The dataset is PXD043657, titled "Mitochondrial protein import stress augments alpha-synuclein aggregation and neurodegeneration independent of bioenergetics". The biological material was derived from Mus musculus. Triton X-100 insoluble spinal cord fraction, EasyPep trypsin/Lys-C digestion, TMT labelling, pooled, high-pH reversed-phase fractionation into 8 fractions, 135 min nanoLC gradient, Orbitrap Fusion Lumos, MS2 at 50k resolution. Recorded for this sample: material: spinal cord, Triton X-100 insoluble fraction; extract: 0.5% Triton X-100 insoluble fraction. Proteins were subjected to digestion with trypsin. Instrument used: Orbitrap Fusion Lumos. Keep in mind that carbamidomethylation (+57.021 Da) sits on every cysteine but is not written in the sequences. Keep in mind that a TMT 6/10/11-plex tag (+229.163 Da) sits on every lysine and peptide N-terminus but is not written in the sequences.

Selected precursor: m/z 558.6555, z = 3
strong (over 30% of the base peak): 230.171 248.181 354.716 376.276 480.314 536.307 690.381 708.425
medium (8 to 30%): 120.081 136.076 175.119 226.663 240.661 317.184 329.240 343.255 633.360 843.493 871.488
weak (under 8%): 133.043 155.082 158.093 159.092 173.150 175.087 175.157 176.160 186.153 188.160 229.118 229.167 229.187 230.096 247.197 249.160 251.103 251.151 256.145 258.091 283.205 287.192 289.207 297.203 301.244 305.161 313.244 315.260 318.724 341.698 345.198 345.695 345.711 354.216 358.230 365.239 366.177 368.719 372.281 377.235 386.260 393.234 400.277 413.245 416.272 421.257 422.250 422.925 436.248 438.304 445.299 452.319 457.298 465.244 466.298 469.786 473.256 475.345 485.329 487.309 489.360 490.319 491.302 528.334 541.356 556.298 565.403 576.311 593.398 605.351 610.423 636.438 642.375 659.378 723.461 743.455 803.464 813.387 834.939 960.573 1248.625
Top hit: LHLDYIGPCK
P(correct): 99%
Other possibilities: none
PTMs: only the fixed ones | Elemental formula: C71[13C]8H126N16[15N]2O19S | Share of listed intensity explained: 69% | Bond coverage: 9 of 9 | Source protein: SPARC (Sparc, P07214) | Position in protein: 140-149 | Residues whose order the peaks leave open: none
Peaks accounted for:
mz,ion
376.276,y(1)
536.307,y(2)
633.360,y(3)
317.184,y(3)^2
690.381,y(4)
345.695,y(4)^2
803.464,y(5)
343.255,b(1)
480.314,b(2)
240.661,b(2)^2
593.398,b(3)
297.203,b(3)^2
708.425,b(4)
354.716,b(4)^2
871.488,b(5)
436.248,b(5)^2
345.711,b(4)-18^2
315.260,a(1)
452.319,a(2)
565.403,a(3)
843.493,a(5)
155.082,int GP
229.118,int LD
230.096,int PC-28
251.151,int HL
258.091,int PC
366.177,int HLD
133.043,Imm-C(cam)
136.076,Imm-Y
230.171,tag ion